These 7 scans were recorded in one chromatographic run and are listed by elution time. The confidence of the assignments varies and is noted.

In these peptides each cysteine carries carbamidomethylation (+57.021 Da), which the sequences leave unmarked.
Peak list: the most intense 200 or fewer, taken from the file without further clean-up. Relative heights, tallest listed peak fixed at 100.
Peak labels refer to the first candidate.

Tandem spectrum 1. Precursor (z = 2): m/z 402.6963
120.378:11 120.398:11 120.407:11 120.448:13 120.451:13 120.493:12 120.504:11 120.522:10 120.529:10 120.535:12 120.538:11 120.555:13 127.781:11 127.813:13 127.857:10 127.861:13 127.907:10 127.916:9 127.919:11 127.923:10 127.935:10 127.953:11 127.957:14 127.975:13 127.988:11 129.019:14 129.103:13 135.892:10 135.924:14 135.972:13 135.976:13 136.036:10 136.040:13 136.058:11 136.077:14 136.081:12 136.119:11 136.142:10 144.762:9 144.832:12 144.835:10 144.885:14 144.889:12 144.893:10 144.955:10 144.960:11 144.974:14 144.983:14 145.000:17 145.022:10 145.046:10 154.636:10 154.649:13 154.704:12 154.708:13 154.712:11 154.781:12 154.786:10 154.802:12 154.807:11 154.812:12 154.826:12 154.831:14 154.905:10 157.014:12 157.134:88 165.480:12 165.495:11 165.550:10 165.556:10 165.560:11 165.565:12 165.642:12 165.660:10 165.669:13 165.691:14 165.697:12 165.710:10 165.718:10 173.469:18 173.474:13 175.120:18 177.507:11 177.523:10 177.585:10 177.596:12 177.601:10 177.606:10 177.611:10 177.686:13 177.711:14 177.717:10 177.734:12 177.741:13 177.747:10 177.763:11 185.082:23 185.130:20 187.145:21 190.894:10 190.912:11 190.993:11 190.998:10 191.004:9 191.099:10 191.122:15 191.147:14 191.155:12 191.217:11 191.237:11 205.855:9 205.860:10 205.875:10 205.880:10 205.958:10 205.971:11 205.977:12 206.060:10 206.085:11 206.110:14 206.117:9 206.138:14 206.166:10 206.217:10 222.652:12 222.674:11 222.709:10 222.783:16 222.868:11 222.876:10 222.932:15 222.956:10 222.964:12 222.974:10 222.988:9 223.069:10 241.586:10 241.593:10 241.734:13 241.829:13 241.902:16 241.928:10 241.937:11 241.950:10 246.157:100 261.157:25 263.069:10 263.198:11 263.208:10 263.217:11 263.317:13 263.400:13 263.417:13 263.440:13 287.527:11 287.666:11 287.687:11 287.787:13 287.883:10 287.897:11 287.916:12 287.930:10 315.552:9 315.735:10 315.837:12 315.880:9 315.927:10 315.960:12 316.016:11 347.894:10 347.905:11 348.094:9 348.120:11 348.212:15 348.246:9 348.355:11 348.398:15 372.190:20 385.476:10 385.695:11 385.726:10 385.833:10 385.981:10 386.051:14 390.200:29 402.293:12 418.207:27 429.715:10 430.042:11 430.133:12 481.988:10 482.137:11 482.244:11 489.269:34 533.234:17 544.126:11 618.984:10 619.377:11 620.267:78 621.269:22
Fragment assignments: 175.120: y1; 246.157: y2; 418.207: y4; 533.234: y5; 620.267: y6; 185.130: b2; 157.134: a2; 621.269: y6 M+1
Match: ALSDGDAR, probability 75% / something else, probability 25%
Precursor neutral mass: 803.378 Da

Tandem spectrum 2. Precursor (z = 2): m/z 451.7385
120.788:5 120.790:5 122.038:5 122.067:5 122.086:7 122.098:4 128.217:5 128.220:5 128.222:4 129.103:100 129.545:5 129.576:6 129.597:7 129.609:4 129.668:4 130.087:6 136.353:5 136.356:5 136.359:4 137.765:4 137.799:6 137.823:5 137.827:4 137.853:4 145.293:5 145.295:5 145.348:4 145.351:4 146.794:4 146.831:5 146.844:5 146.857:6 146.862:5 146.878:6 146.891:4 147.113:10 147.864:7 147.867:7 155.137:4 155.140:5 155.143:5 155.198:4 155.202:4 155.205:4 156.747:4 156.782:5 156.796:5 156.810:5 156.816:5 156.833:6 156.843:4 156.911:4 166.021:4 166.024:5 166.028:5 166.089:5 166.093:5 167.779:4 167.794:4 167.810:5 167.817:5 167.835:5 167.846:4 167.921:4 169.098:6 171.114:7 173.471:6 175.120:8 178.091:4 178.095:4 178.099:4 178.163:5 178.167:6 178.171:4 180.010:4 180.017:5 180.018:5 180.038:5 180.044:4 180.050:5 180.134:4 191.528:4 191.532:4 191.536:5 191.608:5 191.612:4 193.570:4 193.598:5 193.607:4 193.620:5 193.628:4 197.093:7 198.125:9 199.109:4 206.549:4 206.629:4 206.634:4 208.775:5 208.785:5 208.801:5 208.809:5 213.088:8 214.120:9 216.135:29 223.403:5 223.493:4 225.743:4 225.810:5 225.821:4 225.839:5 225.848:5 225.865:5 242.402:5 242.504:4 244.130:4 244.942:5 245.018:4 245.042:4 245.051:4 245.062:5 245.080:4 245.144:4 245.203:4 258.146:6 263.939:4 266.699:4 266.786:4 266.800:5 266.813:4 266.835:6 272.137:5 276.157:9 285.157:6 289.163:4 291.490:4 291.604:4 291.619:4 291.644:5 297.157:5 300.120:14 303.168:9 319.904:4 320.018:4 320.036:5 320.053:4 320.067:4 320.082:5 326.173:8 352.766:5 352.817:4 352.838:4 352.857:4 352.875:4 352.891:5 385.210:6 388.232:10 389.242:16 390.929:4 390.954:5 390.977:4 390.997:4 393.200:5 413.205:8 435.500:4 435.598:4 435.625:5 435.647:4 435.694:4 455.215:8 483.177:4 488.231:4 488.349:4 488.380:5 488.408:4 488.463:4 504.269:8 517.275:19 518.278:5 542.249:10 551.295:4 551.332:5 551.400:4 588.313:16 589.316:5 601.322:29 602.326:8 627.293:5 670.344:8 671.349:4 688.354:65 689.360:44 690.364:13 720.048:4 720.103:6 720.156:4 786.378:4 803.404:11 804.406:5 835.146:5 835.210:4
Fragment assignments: 175.120: y1; 289.163: y2; 388.232: y3; 517.275: y4; 588.313: y5; 803.404: y7; 214.120: b2; 272.137: y2-NH3; 786.378: y7-NH3; 393.200: y7-H2O^2; 197.093: b2-NH3; 297.157: b3-H2O; 518.278: y4 M+1; 589.316: y5 M+1; 804.406: y7 M+1
Match: VNTAEVNR, probability 90%
Modified residues: none; Bond coverage: 7 of 7; Protein match: Putative molybdopterin oxidoreductase, molybdopterin-containing subunit (KsCSTR_45640, Q1PWG5); Precursor neutral mass: 901.462 Da

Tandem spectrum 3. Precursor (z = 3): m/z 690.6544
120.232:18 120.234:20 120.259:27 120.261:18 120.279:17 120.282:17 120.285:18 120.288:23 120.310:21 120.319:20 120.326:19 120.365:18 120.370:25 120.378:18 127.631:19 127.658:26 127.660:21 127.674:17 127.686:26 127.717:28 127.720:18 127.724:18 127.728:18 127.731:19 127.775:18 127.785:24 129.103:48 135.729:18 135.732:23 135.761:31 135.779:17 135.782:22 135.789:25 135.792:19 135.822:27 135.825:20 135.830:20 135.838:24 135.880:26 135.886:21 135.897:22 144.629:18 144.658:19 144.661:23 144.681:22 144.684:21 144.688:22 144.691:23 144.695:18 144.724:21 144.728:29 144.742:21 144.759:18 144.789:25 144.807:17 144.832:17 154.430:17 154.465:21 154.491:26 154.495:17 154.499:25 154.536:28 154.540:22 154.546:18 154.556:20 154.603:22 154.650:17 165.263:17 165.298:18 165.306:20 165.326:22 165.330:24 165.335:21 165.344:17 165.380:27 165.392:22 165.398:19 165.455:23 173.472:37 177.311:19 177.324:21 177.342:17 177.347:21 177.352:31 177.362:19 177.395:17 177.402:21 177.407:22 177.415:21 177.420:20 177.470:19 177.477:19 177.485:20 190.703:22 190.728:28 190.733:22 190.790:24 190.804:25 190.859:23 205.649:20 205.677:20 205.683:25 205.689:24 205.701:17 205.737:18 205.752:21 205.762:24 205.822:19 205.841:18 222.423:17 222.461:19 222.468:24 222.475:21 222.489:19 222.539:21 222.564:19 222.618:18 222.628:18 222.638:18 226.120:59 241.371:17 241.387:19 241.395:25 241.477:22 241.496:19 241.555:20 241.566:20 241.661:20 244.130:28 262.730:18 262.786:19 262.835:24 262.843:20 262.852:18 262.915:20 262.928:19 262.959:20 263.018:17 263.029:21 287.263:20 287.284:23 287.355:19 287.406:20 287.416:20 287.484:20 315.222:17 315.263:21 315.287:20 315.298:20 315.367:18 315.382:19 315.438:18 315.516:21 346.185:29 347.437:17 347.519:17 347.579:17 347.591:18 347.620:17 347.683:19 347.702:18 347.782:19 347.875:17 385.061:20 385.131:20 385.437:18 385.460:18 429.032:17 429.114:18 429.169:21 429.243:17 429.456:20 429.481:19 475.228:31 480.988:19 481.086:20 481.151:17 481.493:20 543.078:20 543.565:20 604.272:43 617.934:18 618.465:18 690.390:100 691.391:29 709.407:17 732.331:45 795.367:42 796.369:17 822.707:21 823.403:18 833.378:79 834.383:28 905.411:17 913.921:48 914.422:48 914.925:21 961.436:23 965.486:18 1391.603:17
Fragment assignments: 346.185: y3; 475.228: y4; 604.272: y5; 732.331: y6; 833.378: y7; 961.436: y8; 913.921: y16^2; 244.130: b2; 905.411: y16-NH3^2; 226.120: b2-H2O; 834.383: y7 M+1; 914.422: y16^2 M+1; 914.925: y16^2 M+2
Match: DKPPTQQQDAQTQEEGNR, probability 90%
Modified residues: none; Bond coverage: 7 of 17; Precursor neutral mass: 2068.941 Da

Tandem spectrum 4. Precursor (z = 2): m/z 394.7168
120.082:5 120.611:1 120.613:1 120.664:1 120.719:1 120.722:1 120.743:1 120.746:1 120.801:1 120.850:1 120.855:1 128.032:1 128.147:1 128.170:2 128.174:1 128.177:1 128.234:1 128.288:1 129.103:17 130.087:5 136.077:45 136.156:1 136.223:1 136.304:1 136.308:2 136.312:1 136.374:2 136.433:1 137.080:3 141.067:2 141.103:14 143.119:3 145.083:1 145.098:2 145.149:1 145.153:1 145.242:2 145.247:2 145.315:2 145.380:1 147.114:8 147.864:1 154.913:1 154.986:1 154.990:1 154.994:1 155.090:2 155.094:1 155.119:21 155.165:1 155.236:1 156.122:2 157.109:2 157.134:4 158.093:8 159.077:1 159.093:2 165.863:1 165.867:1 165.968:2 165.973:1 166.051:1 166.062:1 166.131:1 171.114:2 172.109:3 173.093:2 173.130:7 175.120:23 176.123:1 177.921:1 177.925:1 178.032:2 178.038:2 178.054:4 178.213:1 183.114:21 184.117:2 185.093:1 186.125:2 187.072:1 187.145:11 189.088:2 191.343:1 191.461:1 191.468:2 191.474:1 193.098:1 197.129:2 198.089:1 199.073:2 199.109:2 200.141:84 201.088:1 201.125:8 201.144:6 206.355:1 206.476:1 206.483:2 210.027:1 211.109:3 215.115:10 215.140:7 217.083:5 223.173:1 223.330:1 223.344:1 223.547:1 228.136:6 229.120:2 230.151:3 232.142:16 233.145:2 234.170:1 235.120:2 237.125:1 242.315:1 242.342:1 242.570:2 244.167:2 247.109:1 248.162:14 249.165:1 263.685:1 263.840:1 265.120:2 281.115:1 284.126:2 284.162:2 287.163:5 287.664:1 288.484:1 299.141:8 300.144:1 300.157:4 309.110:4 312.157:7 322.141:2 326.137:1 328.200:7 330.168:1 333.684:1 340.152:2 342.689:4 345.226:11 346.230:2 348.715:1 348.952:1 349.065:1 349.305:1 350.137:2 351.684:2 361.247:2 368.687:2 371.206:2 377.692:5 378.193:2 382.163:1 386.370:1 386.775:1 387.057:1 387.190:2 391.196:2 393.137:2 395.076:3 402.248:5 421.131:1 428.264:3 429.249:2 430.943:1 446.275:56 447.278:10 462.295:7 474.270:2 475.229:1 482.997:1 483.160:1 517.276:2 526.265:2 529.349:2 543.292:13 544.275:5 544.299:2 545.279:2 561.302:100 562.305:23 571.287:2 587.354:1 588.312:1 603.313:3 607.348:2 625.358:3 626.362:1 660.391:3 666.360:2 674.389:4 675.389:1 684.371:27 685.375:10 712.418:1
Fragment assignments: 175.120: y1; 232.142: y2; 345.226: y3; 446.275: y4; 561.302: y5; 674.389: y6; 228.136: b2; 157.109: y1-H2O; 158.093: y1-NH3; 215.115: y2-NH3; 328.200: y3-NH3; 428.264: y4-H2O; 429.249: y4-NH3; 543.292: y5-H2O; 544.275: y5-NH3; 211.109: b2-NH3; 326.137: b3-NH3; 200.141: a2; 143.119: internal-LG-CO; 171.114: internal-LG; 187.145: internal-TL-CO; 189.088: internal-DT-CO; 197.129: internal-TL-H2O; 199.073: internal-DT-H2O; 201.125: internal-ID-CO; 215.140: internal-TL; 217.083: internal-DT; 229.120: internal-ID; 312.157: internal-IDT-H2O; 330.168: internal-IDT; 387.190: internal-DTLG; 176.123: y1 M+1; 201.144: a2 M+1; 233.145: y2 M+1; 346.230: y3 M+1; 447.278: y4 M+1; 544.299: y5-H2O M+1; 545.279: y5-NH3 M+1; 562.305: y5 M+1; 675.389: y6 M+1
Match: NIDTLGR, probability 98%
Modified residues: none; Bond coverage: 6 of 6; Protein match: Large ribosomal subunit protein bL9 (RplI, Q1Q7I4); Precursor neutral mass: 787.419 Da

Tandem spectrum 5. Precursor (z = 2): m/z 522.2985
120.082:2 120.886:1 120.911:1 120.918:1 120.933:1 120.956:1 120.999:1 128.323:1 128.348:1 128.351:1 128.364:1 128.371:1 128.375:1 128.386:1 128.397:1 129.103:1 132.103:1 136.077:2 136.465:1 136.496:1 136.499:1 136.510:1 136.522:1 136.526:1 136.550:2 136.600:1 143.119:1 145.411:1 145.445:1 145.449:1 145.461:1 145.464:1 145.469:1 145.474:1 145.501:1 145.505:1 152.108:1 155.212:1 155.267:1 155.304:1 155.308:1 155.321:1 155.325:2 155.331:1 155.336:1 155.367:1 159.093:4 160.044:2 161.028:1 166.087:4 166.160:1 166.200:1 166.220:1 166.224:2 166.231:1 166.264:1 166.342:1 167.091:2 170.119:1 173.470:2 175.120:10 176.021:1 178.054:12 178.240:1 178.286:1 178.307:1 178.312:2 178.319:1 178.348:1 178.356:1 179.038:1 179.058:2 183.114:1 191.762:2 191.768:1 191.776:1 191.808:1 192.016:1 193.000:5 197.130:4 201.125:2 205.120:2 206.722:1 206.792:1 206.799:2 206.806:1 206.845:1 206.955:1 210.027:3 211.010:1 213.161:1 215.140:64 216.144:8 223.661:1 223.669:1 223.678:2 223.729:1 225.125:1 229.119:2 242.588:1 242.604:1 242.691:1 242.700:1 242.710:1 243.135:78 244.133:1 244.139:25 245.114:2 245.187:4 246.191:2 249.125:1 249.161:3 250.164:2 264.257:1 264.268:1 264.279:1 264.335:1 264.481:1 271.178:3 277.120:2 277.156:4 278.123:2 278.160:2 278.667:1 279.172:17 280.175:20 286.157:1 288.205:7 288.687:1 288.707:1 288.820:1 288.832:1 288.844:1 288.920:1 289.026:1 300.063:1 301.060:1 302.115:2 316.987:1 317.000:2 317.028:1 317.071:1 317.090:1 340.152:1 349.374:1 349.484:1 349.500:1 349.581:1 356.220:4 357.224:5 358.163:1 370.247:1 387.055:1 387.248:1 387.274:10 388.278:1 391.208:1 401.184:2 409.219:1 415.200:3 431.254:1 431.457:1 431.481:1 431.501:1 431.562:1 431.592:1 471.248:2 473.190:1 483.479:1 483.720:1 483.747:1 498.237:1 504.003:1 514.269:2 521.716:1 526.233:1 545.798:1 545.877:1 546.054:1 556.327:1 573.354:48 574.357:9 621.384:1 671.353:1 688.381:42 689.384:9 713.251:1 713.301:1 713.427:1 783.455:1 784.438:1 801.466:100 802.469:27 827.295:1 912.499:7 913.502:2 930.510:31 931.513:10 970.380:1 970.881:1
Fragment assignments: no assignments
Match: no peptide assigned
Precursor neutral mass: 1042.582 Da

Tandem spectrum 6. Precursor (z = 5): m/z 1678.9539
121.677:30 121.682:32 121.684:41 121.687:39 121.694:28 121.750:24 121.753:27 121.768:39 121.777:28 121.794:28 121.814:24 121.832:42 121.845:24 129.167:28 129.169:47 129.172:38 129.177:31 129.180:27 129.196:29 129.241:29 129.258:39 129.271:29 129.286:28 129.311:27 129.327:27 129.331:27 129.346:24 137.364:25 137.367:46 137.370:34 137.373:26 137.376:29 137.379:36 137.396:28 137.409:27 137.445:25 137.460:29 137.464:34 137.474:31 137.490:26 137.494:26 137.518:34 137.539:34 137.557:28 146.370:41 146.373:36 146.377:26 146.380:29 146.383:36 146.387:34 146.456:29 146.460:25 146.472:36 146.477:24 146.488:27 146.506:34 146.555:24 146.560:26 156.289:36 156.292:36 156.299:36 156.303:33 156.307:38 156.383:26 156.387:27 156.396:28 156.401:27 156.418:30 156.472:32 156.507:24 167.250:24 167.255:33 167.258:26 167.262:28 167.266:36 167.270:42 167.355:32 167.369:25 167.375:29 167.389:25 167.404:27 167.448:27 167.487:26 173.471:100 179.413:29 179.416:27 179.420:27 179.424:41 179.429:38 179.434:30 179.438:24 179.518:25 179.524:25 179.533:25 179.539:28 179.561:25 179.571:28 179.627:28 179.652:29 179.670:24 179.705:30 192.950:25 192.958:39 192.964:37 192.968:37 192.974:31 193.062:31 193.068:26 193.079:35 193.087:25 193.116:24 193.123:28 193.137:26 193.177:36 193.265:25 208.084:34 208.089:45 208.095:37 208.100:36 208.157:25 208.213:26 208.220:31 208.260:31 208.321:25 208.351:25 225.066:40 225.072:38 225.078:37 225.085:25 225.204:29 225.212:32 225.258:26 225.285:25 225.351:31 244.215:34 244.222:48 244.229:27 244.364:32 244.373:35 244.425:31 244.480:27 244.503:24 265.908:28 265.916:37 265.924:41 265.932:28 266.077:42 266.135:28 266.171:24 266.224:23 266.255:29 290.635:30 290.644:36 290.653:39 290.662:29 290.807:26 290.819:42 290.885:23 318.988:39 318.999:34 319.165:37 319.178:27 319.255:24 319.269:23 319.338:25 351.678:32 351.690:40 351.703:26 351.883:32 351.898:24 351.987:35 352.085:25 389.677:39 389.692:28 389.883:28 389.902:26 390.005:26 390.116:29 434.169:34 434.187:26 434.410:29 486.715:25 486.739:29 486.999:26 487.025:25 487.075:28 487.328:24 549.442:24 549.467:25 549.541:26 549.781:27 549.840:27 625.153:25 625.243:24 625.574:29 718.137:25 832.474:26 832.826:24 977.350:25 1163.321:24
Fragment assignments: no assignments
Match: none found
Precursor neutral mass: 8389.733 Da

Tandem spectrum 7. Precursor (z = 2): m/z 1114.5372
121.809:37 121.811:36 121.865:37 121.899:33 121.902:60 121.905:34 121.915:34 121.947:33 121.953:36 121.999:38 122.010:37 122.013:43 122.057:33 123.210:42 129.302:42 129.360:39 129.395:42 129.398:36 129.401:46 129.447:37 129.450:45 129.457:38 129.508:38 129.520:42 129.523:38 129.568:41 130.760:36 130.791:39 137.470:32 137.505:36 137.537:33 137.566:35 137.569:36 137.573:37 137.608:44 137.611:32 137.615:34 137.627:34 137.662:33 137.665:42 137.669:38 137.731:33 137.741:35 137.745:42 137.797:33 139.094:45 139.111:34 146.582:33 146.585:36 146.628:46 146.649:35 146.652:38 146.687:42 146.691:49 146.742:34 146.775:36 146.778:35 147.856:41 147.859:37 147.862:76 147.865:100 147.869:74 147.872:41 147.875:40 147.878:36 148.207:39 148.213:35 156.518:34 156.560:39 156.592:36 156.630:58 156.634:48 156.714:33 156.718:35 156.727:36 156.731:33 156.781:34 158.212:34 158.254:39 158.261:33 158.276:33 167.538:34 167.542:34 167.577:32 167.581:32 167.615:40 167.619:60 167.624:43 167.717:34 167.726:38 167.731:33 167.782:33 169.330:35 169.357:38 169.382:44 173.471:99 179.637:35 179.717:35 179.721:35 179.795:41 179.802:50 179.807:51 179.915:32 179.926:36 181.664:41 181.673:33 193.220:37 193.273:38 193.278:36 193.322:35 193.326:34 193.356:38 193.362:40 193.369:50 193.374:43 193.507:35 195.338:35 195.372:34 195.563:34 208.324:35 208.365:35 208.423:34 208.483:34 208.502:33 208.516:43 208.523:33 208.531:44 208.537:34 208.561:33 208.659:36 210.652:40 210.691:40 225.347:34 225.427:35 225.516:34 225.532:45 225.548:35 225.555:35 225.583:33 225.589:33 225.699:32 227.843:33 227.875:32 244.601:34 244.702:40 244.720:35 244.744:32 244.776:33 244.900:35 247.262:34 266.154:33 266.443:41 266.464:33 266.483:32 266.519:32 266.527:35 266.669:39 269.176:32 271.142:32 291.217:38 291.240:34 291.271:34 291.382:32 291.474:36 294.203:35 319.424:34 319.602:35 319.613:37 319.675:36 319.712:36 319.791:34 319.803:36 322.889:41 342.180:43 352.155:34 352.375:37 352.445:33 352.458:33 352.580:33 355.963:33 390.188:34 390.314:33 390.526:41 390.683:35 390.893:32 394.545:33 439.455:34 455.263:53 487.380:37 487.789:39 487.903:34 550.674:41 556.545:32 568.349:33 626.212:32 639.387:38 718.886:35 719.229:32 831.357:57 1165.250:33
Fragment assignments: no assignments
Match: unassigned
Precursor neutral mass: 2227.060 Da

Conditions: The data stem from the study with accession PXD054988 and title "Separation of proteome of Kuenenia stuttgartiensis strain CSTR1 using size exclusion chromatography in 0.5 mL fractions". The sample is from Candidatus Kuenenia stuttgartensis. Experimental condition: run type: fraction series; strain: CSTR1; material: cell extract; extract: size exclusion fraction F3 (0.5 mL); fraction: F3. Cleaved with trypsin. Acquisition: HCD on Orbitrap Fusion.